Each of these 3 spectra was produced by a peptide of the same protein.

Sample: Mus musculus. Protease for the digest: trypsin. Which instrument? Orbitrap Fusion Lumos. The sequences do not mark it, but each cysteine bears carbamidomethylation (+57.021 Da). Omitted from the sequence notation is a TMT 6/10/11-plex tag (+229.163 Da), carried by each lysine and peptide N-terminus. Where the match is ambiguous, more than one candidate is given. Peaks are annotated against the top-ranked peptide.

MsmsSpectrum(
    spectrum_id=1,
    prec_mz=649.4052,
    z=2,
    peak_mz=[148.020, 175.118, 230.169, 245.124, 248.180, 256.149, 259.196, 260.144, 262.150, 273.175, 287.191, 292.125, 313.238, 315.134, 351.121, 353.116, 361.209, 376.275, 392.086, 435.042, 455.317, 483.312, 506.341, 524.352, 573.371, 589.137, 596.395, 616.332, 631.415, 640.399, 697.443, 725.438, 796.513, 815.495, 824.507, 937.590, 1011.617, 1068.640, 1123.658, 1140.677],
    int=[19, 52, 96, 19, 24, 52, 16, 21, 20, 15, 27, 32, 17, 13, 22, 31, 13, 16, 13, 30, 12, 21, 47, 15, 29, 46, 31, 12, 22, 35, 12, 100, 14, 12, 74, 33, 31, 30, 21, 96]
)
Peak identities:
y1 +R: 175.118
y2 +S: 262.150
y5 +VIV: 573.371
y7 +LE: 815.495
y9 +PV: 1011.617
b1 +G: 287.191
b3 +PV: 483.312
b4 +L: 596.395
b5 +E: 725.438
b6 +V: 824.507
b7 +I: 937.590
y2-17: 245.124
a1: 259.196
a3: 455.317
a5: 697.443
a6: 796.513
prec-18^2: 640.399
cleaved tag: 230.169
Proposed peptide: GPVLEVIVSR [confident]

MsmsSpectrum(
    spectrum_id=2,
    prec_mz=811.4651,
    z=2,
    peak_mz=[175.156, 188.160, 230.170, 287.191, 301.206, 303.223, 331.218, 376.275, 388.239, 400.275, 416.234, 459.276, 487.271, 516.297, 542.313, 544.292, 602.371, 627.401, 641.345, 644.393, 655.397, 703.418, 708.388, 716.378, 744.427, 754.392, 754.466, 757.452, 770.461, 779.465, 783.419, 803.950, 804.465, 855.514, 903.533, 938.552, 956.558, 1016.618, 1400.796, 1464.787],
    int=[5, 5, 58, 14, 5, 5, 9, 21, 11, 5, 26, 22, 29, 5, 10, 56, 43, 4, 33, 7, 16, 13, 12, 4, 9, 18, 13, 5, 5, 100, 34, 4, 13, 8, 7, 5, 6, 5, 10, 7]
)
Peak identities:
y1 +K: 376.275
y3 +PE: 602.371
y4 +T: 703.418
y5 +T: 804.465
y6 +V: 903.533
y7 +L: 1016.618
b1 +T: 331.218
b2 +Q: 459.276
b3-64: 542.313
b4-64: 655.397
b5-64: 754.466
b6-64: 855.514
b7-64: 956.558
a1: 303.223
prec-64^2: 779.465
cleaved tag: 230.170
Proposed peptide: TQM[Oxidation]LVTTPEK [confident]

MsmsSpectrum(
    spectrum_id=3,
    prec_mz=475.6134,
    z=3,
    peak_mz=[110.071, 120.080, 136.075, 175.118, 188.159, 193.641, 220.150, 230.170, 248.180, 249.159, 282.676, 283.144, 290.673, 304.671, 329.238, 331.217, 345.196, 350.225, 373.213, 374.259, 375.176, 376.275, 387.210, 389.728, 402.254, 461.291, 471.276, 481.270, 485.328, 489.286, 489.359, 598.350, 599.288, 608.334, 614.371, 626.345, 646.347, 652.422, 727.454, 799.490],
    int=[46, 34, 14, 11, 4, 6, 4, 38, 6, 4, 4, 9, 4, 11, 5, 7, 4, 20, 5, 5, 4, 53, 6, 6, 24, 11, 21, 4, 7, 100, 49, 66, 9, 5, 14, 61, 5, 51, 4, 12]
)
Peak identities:
y1 +K: 376.275
y2 +I: 489.359
y3 +Y: 652.422
y4 +F: 799.490
b1 +T: 331.217
b2 +A: 402.254
b3 +S: 489.286
b4 +H: 626.345
b5^2 +F: 387.210
b3-18: 471.276
b4-18: 608.334
b4-18^2: 304.671
a2: 374.259
a3: 461.291
a4: 598.350
Imm-H: 110.071
Imm-F: 120.080
Imm-Y: 136.075
cleaved tag: 230.170
Proposed peptide: TASHFYIK [confident]

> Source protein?
Activating signal cointegrator 1 complex subunit 3 (Ascc3, E9PZJ8).